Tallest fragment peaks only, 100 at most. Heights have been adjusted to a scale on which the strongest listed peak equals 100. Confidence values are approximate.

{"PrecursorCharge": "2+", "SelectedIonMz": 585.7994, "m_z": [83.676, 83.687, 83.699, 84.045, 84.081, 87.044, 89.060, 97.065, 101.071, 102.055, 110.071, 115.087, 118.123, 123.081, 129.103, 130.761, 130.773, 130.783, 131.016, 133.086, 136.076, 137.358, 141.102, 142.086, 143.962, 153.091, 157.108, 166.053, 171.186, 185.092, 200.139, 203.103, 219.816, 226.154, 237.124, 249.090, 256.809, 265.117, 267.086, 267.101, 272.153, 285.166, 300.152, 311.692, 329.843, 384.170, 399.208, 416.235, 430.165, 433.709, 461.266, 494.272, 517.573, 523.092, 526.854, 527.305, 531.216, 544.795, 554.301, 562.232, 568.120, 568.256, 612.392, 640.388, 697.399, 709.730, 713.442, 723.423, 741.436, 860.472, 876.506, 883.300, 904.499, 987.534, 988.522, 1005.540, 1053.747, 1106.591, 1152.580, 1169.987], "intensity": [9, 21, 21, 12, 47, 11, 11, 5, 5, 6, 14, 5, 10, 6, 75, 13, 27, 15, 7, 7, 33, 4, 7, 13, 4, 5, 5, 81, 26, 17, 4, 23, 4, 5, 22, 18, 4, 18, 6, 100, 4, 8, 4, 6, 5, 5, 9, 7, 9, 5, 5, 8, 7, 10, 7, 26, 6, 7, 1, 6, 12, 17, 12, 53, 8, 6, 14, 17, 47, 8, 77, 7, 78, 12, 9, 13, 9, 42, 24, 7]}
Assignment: RQNKLTYTM[Oxidation]
ID confidence: near certain, 99%
Formula: C49H83N15O16S; Share of listed intensity explained: 54%; Bond coverage: 7 of 8; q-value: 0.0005; Protein match: U5 small nuclear ribonucleoprotein 40 kDa protein (SNRNP40, Q96DI7); Protein positions: 223-231; Taxon: Homo sapiens; Measured neutral mass: 1169.584 Da
Identified fragments: 84.045 is imm(Q-NH3), 84.081 is imm(K-NH3), 101.071 is imm(Q), 102.055 is y1-CH4SO, 136.076 is imm(Y), 166.053 is y1, 203.103 is y2-CH4SO, 249.090 is y2-H2O, 267.101 is y2, 285.166 is b2, 311.692 is b5-H2O++, 399.208 is b3, 430.165 is y3, 494.272 is b8-H2O++, 527.305 is b4, 531.216 is y4, 612.392 is a5, 640.388 is b5, 713.442 is a6, 723.423 is b6-H2O, 741.436 is b6, 876.506 is a7, 904.499 is b7, 987.534 is b8-H2O, 988.522 is b8-NH3, 1005.540 is b8

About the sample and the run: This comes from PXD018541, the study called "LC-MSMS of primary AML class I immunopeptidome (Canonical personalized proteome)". The biological source of the sample is Homo sapiens. Proteolytic digestion was not part of the sample preparation. Measurements were performed with Q Exactive HF as the instrument.